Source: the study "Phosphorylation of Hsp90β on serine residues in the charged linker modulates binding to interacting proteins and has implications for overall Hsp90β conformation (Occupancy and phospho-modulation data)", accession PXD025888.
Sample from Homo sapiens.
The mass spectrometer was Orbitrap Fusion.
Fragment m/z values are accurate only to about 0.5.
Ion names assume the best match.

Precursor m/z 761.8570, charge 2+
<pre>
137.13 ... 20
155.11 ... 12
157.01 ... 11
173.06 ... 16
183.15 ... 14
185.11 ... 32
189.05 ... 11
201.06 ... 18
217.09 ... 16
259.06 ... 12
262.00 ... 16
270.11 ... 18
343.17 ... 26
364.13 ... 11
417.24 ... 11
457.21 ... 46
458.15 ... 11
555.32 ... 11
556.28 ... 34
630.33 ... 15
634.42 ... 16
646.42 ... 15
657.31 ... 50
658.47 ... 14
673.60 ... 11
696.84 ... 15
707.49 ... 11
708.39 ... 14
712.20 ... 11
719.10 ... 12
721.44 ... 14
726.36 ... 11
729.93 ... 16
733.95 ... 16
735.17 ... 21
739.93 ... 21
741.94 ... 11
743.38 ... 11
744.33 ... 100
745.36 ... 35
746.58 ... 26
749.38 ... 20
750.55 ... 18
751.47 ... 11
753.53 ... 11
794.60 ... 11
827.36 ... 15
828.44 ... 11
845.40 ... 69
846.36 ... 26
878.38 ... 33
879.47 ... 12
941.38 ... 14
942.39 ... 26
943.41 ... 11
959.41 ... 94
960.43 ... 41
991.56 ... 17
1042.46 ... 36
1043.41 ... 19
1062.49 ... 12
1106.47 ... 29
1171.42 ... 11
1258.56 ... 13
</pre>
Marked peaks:
- y1, 185.11
- y3, 343.17
- y4, 457.21
- y5, 556.28
- y6, 657.31
- y7, 744.33
- y8, 845.40
- y9, 959.41
- y10, 1106.47
- b2, 201.06
- b4, 417.24
- y7-H2O, 726.36
- y8-H2O, 827.36
- y9-NH3, 942.39
- b2-H2O, 183.15
- b3-H2O, 270.11
- a2, 173.06
- y4 isotope, 458.15
- y6 isotope, 658.47
- y7 isotope, 745.36
- y8 isotope, 846.36
- y9-NH3 isotope, 943.41
- y9 isotope, 960.43
Proposed sequence: LSSEM(+15.99)NTSTVNSAR(+10.01) (0.99)
Precursor mass error: +1.7 ppm | Explained intensity: 55% | Backbone bonds with an ion: 10 of 13 | Source protein: Lamin-B1 (LMNB1, P20700) | Position in protein: 277-290 | Taxon: Homo sapiens | Order not shown by the fragments: L1-S2, S3-E4, S12-A13